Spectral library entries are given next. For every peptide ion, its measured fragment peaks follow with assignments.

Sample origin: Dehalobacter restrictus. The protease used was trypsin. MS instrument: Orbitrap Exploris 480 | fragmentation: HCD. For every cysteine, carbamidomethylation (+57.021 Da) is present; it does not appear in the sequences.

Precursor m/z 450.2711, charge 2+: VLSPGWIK
- 110.071:17
- 120.081:20
- 129.102:47 = y1-H2O
- 130.086:37 = y1-NH3
- 136.076:16
- 143.118:137
- 147.113:95 = y1
- 155.081:16 = int. PG
- 156.077:14
- 157.097:52 = int. SP-CO
- 157.133:13
- 159.091:94 = imm W
- 171.113:54
- 173.129:28 = int. LS-CO
- 175.119:24
- 185.092:37 = int. SP
- 185.165:999 = a2
- 201.124:48 = int. LS
- 213.160:374 = b2
- 213.173:13
- 224.103:26 = int. SPG-H2O
- 242.114:73 = int. SPG
- 242.187:17 = y2-H2O
- 244.108:47 = int. GW
- 257.161:15
- 260.197:114 = y2
- 272.177:32 = int. WI-CO
- 286.140:48
- 300.171:20 = int. WI
- 300.192:55 = b3
- 300.659:13
- 300.679:162 = y5++
- 313.166:23
- 335.190:33 = y6-H2O++
- 341.161:233 = int. PGW
- 344.194:27 = y6++
- 349.189:13
- 357.176:20
- 398.721:19
- 400.198:196
- 410.182:29
- 426.249:86
- 428.193:204 = int. SPGW
- 430.277:113
- 438.177:13
- 446.276:123 = y3
- 454.245:100 = int. PGWI
- 472.256:20
- 503.297:158 = y4
- 513.281:74
- 523.265:47
- 541.277:137
- 543.360:56
- 582.340:16
- 600.350:502 = y5
- 614.395:50
- 622.333:18 = b6-H2O
- 651.363:14
- 669.371:65 = y6-H2O
- 687.382:845 = y6
- 697.367:61
- 729.424:125
- 782.458:33 = y7-H2O
- 800.465:143 = y7
Posterior probability: 99%

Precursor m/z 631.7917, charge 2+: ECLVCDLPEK
- 110.071:138
- 120.081:65
- 129.066:389
- 129.102:122 = y1-H2O
- 130.086:65 = y1-NH3
- 133.043:52 = imm C(cam)
- 136.076:44
- 147.076:145
- 147.113:179 = y1
- 173.092:61
- 175.119:86
- 185.165:143 = int. LV-CO
- 187.144:45
- 199.071:68
- 199.108:59 = int. PE-CO
- 199.181:404
- 200.139:48
- 213.160:51 = int. LV
- 215.139:68
- 217.082:57
- 227.103:145 = int. PE
- 227.176:110
- 244.075:160
- 246.127:82
- 249.160:47
- 258.145:55 = y2-H2O
- 261.156:45
- 262.086:75 = a2
- 266.150:59
- 272.070:502 = b2-H2O
- 276.065:111 = int. CD
- 276.155:75 = y2
- 277.155:43
- 290.081:338 = b2
- 294.145:89
- 312.156:96
- 355.197:67 = y3-H2O
- 357.159:123
- 373.208:999 = y3
- 375.133:121 = int. VCD
- 379.209:50
- 385.154:360 = b3-H2O
- 385.219:51
- 389.149:94 = int. CDL
- 403.165:113 = b3
- 456.227:42
- 484.222:74 = b4-H2O
- 486.292:284 = y4
- 488.217:101 = int. LVCD
- 492.294:50
- 510.746:42
- 532.288:119
- 563.330:108
- 590.296:294
- 601.319:138 = y5
- 603.362:117
- 705.323:61
- 733.435:43
- 761.349:737 = y6
- 818.406:42
- 860.418:467 = y7
- 875.381:43
- 973.502:300 = y8
- 1034.481:173
Posterior probability: 99%

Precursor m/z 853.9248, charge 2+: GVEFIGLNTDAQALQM
- 110.071:149
- 120.081:316 = imm F
- 129.102:548 = a2
- 131.118:88
- 136.076:153
- 143.118:157
- 147.113:108
- 150.058:163 = y1
- 156.077:129
- 157.097:507 = b2
- 157.134:165
- 167.081:118
- 169.097:90
- 169.134:134
- 171.113:86
- 175.119:97
- 183.149:84
- 185.129:135
- 187.071:87
- 197.129:147
- 200.103:110
- 201.123:204
- 213.087:168
- 216.098:107
- 226.119:116
- 228.134:102
- 229.118:131
- 242.150:320
- 247.111:221
- 260.107:999 = y2-H2O
- 261.091:705 = y2-NH3
- 264.135:80
- 277.119:141
- 278.117:436 = y2
- 286.140:605 = b3
- 313.187:125 = int. QAL
- 326.171:143
- 388.186:86
- 405.213:148 = a4
- 425.240:99
- 429.213:85
- 433.208:373 = b4
- 447.225:93 = int. EFIG
- 501.230:83
- 501.272:104
- 518.301:136 = a5
- 530.221:101
- 546.292:204 = b5
- 572.262:92
- 584.229:81
- 601.256:140
- 603.315:126 = b6
- 617.330:83
- 697.313:87
- 700.325:131
- 714.339:98
- 716.399:125 = b7
- 754.338:146
- 771.362:179
- 813.414:82 = b8-NH3
- 867.426:115
- 884.448:120
- 1316.649:96 = b13
- 1431.755:92
Posterior probability: 99%

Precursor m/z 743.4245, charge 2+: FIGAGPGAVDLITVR
- 115.625:35
- 120.081:631 = imm F
- 121.961:34
- 127.087:56 = int. GP-CO
- 136.191:38
- 155.081:92 = int. GP
- 159.076:56
- 171.113:49 = int. IG
- 171.149:51
- 172.108:48
- 175.119:130 = y1
- 186.087:46 = int. GAG
- 187.071:197
- 212.103:52 = int. GPG
- 226.119:50 = int. AGP
- 233.165:999 = a2
- 242.151:38 = int. IGA
- 255.145:85
- 258.145:34
- 261.160:283 = b2
- 274.188:44 = y2
- 283.141:90 = int. GAGP
- 286.140:168 = int. AVD
- 297.192:37
- 305.161:150
- 310.177:42
- 318.181:553 = b3
- 325.186:41 = int. PGAV
- 333.156:126
- 354.214:41
- 361.224:76 = a4
- 375.235:167 = y3
- 382.209:55
- 389.219:42 = b4
- 393.188:49
- 401.217:51
- 411.199:54
- 418.245:132
- 440.213:55 = int. PGAVD
- 480.282:48
- 488.319:112 = y4
- 520.809:404 = y10++
- 540.313:38 = y11-H2O++
- 549.320:156 = y11++
- 601.403:395 = y5
- 604.343:98 = y13-H2O++
- 627.350:48
- 628.354:55
- 674.885:42
- 716.429:439 = y6
- 726.417:37
- 727.421:43
- 734.421:39 = precursor-H2O++
- 815.498:500 = y7
- 886.535:200 = y8
- 943.556:339 = y9
- 1040.609:909 = y10
- 1079.622:37 = y11-H2O
- 1097.631:865 = y11
- 1099.599:149
- 1100.587:95
- 1168.667:167 = y12
- 1198.654:48
- 1225.690:959 = y13
Posterior probability: 99%